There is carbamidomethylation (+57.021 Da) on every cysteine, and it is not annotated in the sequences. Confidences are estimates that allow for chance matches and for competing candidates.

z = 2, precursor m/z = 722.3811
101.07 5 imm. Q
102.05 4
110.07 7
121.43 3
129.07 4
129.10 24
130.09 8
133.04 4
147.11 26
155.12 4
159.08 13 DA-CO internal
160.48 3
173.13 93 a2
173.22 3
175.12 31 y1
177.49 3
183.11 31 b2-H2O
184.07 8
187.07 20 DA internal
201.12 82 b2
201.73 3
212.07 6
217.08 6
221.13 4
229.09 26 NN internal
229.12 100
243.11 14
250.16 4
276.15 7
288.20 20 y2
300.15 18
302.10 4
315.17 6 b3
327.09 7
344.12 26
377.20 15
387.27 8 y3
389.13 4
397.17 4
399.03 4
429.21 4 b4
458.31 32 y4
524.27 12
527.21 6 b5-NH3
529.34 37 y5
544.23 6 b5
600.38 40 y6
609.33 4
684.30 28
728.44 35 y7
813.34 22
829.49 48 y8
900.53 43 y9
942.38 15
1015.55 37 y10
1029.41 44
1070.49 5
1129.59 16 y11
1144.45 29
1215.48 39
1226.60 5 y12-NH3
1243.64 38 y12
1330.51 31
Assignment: TVNNDATQAAAVIR
Assignment confidence: high
Modifications: none
Theoretical neutral mass: 1442.7478 Da
Mass error: -0.1 ppm
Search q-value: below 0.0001
Observed mass: 1442.748 Da
Order not fixed by the main ion series: T1-V2
Likely interfering peptide: IDADSEECFTEK [z=2] - 147.11 -> y1, 229.12 -> b2, 276.15 -> y2, 300.15 -> b3, 377.20 -> y3, 524.27 -> y4, 684.30 -> y5, 942.38 -> y7, 1144.45 -> y9, 1215.48 -> y10, 1330.51 -> y11

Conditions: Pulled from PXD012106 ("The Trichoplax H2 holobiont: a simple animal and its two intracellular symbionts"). The analysed material came from Trichoplax sp. H2. Recorded for this sample: material: whole animals. For digestion, trypsin was used. Spectra were recorded on Q Exactive using HCD fragmentation.